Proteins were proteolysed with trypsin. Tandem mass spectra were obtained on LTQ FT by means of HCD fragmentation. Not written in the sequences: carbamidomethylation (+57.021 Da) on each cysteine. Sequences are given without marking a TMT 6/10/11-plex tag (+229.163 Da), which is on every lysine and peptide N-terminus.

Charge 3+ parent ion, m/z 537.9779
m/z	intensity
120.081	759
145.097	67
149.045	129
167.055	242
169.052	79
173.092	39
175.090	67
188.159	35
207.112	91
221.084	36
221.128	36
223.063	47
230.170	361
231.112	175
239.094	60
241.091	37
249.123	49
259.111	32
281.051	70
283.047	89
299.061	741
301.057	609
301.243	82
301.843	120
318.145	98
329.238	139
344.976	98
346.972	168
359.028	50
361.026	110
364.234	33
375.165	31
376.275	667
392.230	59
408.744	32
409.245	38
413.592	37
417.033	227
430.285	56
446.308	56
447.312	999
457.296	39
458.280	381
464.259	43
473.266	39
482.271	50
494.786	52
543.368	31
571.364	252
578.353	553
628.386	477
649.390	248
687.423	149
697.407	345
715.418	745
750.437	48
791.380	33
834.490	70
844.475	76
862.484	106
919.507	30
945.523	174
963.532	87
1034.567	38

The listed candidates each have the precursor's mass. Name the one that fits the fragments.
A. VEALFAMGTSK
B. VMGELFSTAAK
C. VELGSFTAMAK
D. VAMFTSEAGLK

VELGSFTAMAK, choice C.

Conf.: near certain, 99%
Interpreted peaks:
imm F	120.081
internal TA-CO	145.097
internal TA	173.092
internal FT-CO	221.128
intact tag	230.170
internal FT-H2O	231.112
internal FT	249.123
a1	301.243
b1	329.238
y1	376.275
a2	430.285
y2	447.312
b2	458.280
a3	543.368
b3	571.364
y3	578.353
b4	628.386
y4	649.390
a5	687.423
b5-H2O	697.407
b5	715.418
y5	750.437
a6	834.490
b6-H2O	844.475
b6	862.484
b7-H2O	945.523
b7	963.532
b8	1034.567